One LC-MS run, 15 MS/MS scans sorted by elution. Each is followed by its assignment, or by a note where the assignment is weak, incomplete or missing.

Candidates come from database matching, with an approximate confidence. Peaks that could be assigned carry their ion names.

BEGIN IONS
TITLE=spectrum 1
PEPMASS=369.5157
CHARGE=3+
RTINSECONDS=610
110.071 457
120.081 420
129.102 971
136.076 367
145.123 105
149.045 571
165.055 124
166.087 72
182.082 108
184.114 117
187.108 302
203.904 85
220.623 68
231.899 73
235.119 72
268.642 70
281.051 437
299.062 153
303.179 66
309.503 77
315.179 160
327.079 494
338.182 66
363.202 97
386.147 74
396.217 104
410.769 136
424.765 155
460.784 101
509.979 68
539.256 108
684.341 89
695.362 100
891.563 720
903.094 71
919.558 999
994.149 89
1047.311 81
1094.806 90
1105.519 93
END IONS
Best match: none found
Measured neutral mass: 1105.525 Da

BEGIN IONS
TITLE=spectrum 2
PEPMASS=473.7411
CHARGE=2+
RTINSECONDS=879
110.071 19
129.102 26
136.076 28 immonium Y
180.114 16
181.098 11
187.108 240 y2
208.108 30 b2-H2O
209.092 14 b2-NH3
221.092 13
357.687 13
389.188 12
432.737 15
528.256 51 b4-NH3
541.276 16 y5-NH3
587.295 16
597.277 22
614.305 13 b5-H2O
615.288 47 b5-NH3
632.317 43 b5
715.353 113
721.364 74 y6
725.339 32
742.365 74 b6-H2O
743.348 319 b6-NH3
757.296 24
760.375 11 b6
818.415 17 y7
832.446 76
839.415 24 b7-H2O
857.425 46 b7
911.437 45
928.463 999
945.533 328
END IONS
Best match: QPYRSQPA 0.98
Calculated monoisotopic mass: 945.4668 Da
Mass error: +0.9 ppm
Matched intensity: 37%
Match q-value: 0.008
Taxon: Homo sapiens
Measured neutral mass: 945.468 Da
Residues the ladder does not order: Y3-S5

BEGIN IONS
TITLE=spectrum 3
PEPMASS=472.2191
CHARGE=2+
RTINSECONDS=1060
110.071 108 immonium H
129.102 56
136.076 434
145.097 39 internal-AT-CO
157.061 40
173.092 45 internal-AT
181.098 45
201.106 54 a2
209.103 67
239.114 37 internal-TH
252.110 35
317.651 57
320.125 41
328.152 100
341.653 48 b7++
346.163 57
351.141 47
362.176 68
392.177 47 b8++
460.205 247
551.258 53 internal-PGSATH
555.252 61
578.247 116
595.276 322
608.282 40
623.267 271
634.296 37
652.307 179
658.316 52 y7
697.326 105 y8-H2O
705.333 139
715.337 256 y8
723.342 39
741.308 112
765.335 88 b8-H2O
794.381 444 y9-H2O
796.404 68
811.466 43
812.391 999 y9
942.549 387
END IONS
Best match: MPGSATHTAA 0.95
Calculated monoisotopic mass: 942.4229 Da
Mass error: +0.8 ppm
Matched intensity: 43%
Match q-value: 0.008
Taxon: Homo sapiens
Measured neutral mass: 942.424 Da
Residues the ladder does not order: S4-H7

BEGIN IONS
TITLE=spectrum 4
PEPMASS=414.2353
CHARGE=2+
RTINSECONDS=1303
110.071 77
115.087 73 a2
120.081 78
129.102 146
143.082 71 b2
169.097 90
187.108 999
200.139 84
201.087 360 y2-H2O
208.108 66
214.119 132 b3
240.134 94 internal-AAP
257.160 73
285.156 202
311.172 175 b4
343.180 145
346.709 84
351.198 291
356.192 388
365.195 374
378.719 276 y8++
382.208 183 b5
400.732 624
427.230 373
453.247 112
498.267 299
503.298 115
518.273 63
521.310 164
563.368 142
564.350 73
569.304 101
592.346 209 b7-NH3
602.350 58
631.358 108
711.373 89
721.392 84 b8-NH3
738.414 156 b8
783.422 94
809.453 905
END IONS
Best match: AAAPAKVEA 0.80
Measured neutral mass: 826.456 Da

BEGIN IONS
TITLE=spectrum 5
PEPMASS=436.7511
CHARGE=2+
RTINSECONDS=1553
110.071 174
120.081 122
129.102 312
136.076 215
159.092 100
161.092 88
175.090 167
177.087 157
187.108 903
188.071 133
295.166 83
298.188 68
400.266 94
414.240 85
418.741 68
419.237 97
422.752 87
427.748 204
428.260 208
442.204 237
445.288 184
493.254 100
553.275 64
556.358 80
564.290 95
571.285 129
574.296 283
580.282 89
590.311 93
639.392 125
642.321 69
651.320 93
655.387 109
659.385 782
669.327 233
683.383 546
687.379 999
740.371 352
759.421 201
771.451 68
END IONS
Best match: no reliable match
Measured neutral mass: 871.488 Da

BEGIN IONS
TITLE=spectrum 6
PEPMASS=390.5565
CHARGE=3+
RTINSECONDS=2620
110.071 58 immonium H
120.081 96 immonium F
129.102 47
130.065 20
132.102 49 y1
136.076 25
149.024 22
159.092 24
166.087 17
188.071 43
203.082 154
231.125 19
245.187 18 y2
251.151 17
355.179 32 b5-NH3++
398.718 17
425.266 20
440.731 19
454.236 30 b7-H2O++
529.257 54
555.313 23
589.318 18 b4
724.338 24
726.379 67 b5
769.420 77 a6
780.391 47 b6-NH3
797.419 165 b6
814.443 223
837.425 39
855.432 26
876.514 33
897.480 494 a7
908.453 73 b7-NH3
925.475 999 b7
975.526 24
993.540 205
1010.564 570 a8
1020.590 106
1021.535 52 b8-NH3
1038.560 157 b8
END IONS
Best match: ERFRHAQLL 0.99
Calculated monoisotopic mass: 1168.6465 Da
Mass error: +1.0 ppm
Matched intensity: 71%
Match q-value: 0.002
Taxon: Homo sapiens
Measured neutral mass: 1168.648 Da
Residues the ladder does not order: E1-R4

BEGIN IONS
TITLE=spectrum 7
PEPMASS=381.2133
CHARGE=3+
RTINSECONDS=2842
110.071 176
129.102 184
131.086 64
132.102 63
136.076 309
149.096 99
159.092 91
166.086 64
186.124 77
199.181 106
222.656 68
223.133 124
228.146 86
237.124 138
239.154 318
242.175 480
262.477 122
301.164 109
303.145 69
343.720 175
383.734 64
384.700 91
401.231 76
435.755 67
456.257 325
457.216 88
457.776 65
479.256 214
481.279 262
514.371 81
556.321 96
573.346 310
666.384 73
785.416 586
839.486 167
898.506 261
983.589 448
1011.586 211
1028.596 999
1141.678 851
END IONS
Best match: unassigned
Measured neutral mass: 1140.618 Da

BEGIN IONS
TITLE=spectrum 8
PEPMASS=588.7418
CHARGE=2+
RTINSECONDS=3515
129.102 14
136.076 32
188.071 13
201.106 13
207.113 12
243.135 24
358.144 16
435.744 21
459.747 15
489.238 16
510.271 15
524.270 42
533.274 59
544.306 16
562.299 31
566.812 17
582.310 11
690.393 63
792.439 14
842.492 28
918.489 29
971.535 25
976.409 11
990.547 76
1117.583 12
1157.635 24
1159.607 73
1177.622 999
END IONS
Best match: not identified
Measured neutral mass: 1175.469 Da

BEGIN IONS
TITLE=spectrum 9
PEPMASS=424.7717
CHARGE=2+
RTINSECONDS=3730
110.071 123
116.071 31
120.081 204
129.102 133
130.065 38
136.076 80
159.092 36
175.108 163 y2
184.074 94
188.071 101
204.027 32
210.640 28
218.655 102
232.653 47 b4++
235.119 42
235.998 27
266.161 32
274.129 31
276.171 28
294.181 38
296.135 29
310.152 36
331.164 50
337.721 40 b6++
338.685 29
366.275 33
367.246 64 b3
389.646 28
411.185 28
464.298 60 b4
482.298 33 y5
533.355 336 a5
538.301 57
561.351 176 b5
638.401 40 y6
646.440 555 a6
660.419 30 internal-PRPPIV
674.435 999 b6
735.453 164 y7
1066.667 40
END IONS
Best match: LPRPPIVG 0.95
Calculated monoisotopic mass: 847.5280 Da
Mass error: +1.0 ppm
Matched intensity: 64%
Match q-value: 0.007
Taxon: Homo sapiens
Measured neutral mass: 847.529 Da
Residues the ladder does not order: V7-G8

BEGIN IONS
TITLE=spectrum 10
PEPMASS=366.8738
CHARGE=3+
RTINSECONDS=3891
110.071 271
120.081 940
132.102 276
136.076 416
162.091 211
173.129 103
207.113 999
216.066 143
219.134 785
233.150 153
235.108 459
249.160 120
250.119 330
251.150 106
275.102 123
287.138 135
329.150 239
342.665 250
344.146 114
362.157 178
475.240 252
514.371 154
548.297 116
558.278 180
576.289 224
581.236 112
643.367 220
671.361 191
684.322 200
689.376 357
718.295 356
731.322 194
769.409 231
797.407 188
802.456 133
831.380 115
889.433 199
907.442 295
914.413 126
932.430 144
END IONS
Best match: no peptide assigned
Measured neutral mass: 1097.600 Da

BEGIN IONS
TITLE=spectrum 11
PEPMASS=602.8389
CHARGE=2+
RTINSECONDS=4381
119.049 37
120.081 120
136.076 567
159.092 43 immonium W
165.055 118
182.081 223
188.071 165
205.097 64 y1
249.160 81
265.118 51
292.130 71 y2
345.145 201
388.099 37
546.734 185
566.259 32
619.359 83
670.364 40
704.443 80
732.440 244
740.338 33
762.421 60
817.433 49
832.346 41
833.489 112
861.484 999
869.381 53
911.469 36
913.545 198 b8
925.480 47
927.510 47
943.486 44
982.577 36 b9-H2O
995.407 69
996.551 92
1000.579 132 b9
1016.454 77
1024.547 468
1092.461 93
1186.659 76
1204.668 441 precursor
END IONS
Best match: KVRSLTLDSW 0.60
Measured neutral mass: 1203.663 Da
Likely co-fragmented peptide: VYRTVIEYY (2+, m/z 603.31): y1 182.081, y2 345.145, b5 619.359, b6 732.440, b7 861.484, y7 943.486, b8 1024.547

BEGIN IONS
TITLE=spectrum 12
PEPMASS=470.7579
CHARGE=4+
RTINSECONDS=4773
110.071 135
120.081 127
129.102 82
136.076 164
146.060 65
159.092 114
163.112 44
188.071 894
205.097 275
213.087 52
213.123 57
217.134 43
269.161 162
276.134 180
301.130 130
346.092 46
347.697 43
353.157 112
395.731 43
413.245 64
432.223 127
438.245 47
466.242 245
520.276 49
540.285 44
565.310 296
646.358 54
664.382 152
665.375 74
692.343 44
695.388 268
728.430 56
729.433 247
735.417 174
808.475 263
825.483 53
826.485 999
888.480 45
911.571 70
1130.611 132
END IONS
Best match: none found
Measured neutral mass: 1879.002 Da

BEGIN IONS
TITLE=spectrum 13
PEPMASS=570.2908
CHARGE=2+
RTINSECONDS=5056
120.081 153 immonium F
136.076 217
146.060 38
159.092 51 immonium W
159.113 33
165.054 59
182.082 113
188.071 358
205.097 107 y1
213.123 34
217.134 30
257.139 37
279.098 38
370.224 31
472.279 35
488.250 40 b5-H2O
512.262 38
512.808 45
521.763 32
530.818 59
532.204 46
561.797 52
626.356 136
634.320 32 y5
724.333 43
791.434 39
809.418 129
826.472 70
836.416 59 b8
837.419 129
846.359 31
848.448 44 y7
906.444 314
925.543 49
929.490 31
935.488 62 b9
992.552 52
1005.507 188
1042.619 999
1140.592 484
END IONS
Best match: GSFTIKSDVW 0.90
Calculated monoisotopic mass: 1138.5659 Da
Mass error: +1.0 ppm
Matched intensity: 12%
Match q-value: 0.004
Taxon: Homo sapiens
Measured neutral mass: 1138.567 Da
Residues the ladder does not order: G1-F3, T4-I5, K6-D8

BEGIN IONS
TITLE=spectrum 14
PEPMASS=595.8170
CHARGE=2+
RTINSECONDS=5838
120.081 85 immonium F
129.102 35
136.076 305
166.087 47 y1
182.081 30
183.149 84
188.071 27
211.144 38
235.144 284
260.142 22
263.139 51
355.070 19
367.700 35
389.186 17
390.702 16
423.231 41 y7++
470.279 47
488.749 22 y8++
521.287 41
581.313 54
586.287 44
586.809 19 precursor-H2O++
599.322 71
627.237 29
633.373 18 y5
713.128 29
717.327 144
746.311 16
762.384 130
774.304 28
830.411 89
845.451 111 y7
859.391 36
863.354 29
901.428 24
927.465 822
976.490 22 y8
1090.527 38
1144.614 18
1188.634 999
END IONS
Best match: LTMPDTPRLF 0.70
Measured neutral mass: 1189.619 Da
Likely co-fragmented peptide: VYPLMKEYF (2+, m/z 595.30): b2 263.139, y4 586.287, y5 717.327, y6 830.411, y7 927.465, y8 1090.527

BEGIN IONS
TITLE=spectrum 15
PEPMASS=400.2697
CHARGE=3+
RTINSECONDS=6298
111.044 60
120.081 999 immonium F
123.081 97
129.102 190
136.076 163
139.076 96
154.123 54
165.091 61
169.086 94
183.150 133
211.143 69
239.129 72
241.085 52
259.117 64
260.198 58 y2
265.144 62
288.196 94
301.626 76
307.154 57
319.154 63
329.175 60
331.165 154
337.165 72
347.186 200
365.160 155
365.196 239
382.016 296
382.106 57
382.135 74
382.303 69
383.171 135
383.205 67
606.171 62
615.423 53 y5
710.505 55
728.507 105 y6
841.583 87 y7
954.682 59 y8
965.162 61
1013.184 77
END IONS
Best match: FPLIIKNLKI 0.99
Calculated monoisotopic mass: 1197.7849 Da
Mass error: +2.0 ppm
Matched intensity: 29%
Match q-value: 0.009
Taxon: Homo sapiens
Measured neutral mass: 1197.787 Da
Residues the ladder does not order: F1-P2, K6-L8, K9-I10

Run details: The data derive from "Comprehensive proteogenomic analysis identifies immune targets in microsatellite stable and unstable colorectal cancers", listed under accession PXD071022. Derived from Homo sapiens. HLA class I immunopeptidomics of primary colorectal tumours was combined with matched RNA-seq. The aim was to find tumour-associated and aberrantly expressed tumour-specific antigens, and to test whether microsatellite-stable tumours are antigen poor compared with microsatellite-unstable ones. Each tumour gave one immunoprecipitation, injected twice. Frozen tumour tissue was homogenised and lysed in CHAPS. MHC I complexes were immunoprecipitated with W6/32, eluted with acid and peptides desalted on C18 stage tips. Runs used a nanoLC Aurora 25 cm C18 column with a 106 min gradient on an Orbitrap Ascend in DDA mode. Conditions of this sample: material: primary tumor tissue (colon); clinical group: colorectal adenocarcinoma; extract: HLA class I peptides (W6/32 immunoprecipitation). The experiment did not involve protease digestion of the sample. These spectra were measured on Orbitrap Ascend.